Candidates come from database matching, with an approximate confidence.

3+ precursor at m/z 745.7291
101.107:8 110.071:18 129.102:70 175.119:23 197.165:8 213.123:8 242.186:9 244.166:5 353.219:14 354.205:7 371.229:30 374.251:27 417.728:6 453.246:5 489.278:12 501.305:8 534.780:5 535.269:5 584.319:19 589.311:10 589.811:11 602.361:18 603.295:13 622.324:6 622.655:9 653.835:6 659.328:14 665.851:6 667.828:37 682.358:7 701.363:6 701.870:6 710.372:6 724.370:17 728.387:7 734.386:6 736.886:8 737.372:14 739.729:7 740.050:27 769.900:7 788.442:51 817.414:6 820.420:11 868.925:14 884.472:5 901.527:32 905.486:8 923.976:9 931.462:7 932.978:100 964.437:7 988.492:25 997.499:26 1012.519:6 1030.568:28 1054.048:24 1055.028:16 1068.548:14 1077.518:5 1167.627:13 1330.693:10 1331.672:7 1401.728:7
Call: KLEPQTHAYHEIWLDAKR (high)
Chemical formula: C102H155N29O28; Monoisotopic mass: 2234.1596 Da; Mass error: +2.6 ppm; Cleavages seen: 15 of 17; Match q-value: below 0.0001; Source protein: Sulfite reductase (NADPH) (Amuc_1294, B2URN3); Residues: 170-187; Organism: Akkermansia muciniphila; Neutral mass: 2234.165 Da
Peak annotations: 175.119: y1 +R, 374.251: y3 +AK, 489.278: y4 +D, 602.361: y5 +L, 788.442: y6 +W, 901.527: y7 +I, 1030.568: y8 +E, 1167.627: y9 +H, 584.319: y9²⁺, 1330.693: y10 +Y, 665.851: y10²⁺, 1401.728: y11 +A, 701.363: y11²⁺, 769.900: y12²⁺ +H, 820.420: y13²⁺ +T, 932.978: y15²⁺ +PQ, 622.324: y15³⁺, 997.499: y16²⁺ +E, 1054.048: y17²⁺ +L, 242.186: b2 +KL, 371.229: b3 +E, 417.728: b7²⁺, 905.486: b8 +A, 453.246: b8²⁺, 1068.548: b9 +Y, 534.780: b9²⁺, 667.828: b11²⁺ +HE, 724.370: b12²⁺ +I, 817.414: b13²⁺ +W, 931.462: b15²⁺ +LD, 923.976: y15-H2O²⁺, 988.492: y16-H2O²⁺, 353.219: b3-H2O, 354.205: b3-NH3, 101.107: a1, 739.729: precursor-H2O³⁺, 740.050: precursor-NH3³⁺, 110.071: imm(H), 622.655: y15³⁺ M+1, 701.870: y11²⁺ M+1

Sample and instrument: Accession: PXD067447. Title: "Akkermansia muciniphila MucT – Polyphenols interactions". The specimen is from Akkermansia muciniphila ATCC BAA-835. The sample: strain: MucT (ATCC BAA-835); material: cells; medium: basal medium; treatment: vehicle control; time: 21 h. The digestion used trypsin. Fragmentation was carried out by HCD, with Orbitrap Exploris 480 as the instrument.